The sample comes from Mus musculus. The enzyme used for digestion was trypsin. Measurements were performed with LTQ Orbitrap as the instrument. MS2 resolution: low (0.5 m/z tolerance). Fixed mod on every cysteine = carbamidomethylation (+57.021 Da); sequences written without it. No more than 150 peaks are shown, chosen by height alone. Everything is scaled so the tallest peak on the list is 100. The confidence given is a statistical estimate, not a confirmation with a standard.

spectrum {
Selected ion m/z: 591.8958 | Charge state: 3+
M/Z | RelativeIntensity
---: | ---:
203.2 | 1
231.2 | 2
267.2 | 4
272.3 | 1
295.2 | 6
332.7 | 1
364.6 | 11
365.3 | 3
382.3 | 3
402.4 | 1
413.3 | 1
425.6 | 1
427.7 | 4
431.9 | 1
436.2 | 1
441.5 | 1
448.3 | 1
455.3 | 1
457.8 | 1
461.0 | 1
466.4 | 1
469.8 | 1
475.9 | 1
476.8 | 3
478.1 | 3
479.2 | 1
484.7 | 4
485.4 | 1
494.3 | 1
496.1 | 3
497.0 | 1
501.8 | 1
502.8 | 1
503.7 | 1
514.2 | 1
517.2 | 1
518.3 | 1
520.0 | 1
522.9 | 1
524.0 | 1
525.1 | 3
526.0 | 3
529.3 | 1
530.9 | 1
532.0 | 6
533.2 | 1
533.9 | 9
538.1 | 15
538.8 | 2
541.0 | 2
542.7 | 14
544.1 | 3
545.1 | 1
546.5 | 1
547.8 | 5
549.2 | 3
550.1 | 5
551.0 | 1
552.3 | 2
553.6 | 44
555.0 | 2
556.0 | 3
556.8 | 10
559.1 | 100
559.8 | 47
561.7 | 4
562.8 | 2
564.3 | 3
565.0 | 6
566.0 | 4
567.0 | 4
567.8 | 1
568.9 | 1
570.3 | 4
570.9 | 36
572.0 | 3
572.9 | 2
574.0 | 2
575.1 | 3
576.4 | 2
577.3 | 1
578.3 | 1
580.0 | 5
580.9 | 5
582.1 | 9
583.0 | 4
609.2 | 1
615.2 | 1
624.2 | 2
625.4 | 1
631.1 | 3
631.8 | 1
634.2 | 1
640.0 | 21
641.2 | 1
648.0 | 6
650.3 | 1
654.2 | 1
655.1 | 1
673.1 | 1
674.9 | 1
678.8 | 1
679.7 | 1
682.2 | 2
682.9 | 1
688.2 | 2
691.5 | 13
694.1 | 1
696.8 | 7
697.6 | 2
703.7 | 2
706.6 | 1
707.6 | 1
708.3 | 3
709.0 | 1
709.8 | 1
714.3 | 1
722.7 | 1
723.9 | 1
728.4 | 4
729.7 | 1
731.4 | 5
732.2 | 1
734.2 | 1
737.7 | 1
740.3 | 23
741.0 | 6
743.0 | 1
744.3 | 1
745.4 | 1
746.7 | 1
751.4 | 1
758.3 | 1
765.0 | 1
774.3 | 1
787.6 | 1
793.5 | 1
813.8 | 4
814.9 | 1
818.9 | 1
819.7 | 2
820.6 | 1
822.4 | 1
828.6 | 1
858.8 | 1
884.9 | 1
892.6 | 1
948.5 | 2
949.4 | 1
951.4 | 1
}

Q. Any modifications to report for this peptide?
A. Yes, it bears oxidation on M1, phosphorylation on S9 and oxidation on M12.

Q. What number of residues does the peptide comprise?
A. A total of 15 residues.

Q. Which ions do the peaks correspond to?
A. 728.4 y6, 364.6 y6^2, 476.8 y8^2, 533.9 y9^2, 640.0 y11^2, 696.8 y12^2, 740.3 y13^2, 813.8 y14^2, 496.1 b4, 708.3 b6, 427.7 y8-98^2, 484.7 y9-98^2, 542.7 y10-98^2, 582.1 y10-18^2, 691.5 y13-98^2, 267.2 a2, 497.0 b4+i

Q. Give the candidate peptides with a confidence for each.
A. M[Oxidation]FSNPDNGS[Phospho]PAM[Oxidation]THR, probability 98%